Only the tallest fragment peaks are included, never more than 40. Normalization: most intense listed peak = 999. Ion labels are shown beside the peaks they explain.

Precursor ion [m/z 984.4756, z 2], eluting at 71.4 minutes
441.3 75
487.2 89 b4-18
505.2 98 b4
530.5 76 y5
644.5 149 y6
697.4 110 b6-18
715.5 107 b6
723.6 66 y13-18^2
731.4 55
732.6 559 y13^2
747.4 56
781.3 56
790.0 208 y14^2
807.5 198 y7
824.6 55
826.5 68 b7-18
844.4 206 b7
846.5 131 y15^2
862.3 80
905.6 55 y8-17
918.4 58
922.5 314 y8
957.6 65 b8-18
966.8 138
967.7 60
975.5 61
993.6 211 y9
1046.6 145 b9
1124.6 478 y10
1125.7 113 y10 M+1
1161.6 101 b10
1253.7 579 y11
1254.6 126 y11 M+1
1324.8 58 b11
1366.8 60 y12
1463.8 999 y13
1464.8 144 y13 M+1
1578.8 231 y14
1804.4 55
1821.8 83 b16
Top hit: EFLDPIEMADYNGNLVK, 0.99
Modified residues: none; Monoisotopic mass: 1966.9346 Da; Cleavages seen: 12 of 16; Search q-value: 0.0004; Observed mass: 1966.937 Da; Residues the ladder does not order: E1-F2, G13-V16

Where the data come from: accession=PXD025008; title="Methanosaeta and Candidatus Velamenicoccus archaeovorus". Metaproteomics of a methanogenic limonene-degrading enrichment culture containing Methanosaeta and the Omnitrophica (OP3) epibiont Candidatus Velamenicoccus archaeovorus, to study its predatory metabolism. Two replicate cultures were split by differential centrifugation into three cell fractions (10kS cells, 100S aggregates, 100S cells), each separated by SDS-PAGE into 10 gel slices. Recorded for this sample: run type: fraction series; organism: Methanosaeta and Candidatus Velamenicoccus archaeovorus (enrichment culture); material: cells; medium: methanogenic medium with limonene as carbon source; fraction: gel slice 10. Protease for the digest: trypsin. Spectra from LTQ Orbitrap Velos, fragmentation method CID. Fragment tolerance: 0.5 m/z.